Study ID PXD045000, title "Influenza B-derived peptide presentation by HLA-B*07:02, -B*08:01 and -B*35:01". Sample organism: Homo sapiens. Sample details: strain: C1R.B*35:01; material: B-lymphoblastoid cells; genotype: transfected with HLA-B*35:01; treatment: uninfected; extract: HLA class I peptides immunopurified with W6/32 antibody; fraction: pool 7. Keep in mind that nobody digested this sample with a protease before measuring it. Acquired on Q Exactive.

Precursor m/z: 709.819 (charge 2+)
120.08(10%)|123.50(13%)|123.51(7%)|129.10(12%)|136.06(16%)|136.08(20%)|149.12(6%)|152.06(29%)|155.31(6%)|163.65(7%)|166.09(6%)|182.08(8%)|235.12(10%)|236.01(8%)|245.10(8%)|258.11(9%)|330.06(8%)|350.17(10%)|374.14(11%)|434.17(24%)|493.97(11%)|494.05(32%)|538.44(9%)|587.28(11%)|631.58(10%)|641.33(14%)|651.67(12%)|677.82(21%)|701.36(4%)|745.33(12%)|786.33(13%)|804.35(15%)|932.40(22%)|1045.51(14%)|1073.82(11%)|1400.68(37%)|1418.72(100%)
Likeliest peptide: M[Oxidation]PEIQEQIHDY [99%]
Mods: oxidation on M1; Molecular formula: C61H91N15O22S; Monoisotopic mass: 1417.6184 Da; Bond coverage: 5 of 10; Taxon: Homo sapiens; Observed mass: 1417.623 Da
Peak labels: 136.08 (imm Y), 182.08 (y(1)), 245.10 (b(2)), 374.14 (b(3)), 434.17 (y(3)), 677.82 (p-CH4SO++), 804.35 (y(6))